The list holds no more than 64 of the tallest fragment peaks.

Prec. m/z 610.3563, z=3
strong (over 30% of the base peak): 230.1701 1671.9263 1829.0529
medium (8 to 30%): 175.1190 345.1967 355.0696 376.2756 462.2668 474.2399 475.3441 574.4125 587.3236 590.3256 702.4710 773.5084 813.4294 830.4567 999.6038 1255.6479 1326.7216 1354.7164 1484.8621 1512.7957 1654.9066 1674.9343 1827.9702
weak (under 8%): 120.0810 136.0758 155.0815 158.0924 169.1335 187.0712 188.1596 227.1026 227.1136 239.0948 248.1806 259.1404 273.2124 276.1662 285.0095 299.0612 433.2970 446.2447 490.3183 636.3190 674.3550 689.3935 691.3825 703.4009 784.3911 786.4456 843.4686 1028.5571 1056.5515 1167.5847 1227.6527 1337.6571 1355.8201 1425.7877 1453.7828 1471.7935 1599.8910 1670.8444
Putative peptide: [+229.1629]-DEISRPEAGAVVK[+229.1629] (prob. 0.99)
Mods: a TMT 6/10/11-plex tag on the N-terminus and a TMT 6/10/11-plex tag on K13 | Formula: C74[13C]8H139N19[15N]2O25 | Calculated monoisotopic mass: 1828.0460 Da | Precursor mass error: +0.6 ppm | Cleavages seen: 10 of 12 | Neutral mass: 1828.047 Da
Labelled peaks:
230.1701 → cleaved tag
345.1967 → b1
376.2756 → y1
446.2447 → a2
474.2399 → b2
475.3441 → y2
574.4125 → y3
587.3236 → b3
674.3550 → b4
702.4710 → y5
773.5084 → y6
813.4294 → b5-NH3
830.4567 → b5
999.6038 → y8
1028.5571 → a7
1056.5515 → b7
1167.5847 → b9-NH3
1227.6527 → a10
1255.6479 → b10
1326.7216 → a11
1354.7164 → b11
1355.8201 → y11
1425.7877 → a12
1453.7828 → b12
1484.8621 → y12
1829.0529 → p

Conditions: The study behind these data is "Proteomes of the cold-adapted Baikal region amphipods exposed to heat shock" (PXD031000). The protease used was trypsin. The instrument was Q Exactive. Fragment m/z values are singly charged equivalents where a charge could be assigned, and as recorded otherwise.